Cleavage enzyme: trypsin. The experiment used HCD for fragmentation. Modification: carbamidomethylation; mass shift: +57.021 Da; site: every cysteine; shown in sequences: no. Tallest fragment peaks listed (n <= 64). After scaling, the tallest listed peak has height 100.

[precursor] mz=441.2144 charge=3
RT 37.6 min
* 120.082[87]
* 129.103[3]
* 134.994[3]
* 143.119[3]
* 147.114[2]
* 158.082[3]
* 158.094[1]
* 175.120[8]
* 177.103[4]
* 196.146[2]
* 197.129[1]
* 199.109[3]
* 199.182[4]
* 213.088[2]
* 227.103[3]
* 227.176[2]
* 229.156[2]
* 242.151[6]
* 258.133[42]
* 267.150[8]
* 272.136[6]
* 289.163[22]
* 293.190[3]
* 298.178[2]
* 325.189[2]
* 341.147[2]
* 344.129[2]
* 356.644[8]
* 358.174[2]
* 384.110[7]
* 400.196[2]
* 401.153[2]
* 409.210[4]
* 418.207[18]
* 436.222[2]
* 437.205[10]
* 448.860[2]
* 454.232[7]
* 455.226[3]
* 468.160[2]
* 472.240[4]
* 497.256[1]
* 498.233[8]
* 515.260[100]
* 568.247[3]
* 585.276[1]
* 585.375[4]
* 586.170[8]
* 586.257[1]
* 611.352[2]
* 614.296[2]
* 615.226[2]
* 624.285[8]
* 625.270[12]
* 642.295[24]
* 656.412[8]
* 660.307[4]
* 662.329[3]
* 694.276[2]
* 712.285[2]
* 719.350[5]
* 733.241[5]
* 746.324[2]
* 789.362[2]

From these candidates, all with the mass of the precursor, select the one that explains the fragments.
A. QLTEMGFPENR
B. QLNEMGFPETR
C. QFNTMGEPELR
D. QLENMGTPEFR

Candidate A. Matched fragment ions of the b and y series: 10 for A, 2 for B, 1 for C and 2 for D.

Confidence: 0.99
Ion assignments:
175.120: y1
289.163: y2
418.207: y3
515.260: y4
258.133: y4^2
662.329: y5
719.350: y6
242.151: b2
472.240: b4
660.307: b6
158.094: y1-NH3
272.136: y2-NH3
400.196: y3-H2O
498.233: y4-NH3
325.189: b3-H2O
454.232: b4-H2O
585.276: b5-H2O
586.257: b5-NH3
642.295: b6-H2O
789.362: b7-H2O
199.109: int PE-CO
227.103: int PE
341.147: int PEN
120.082: F immonium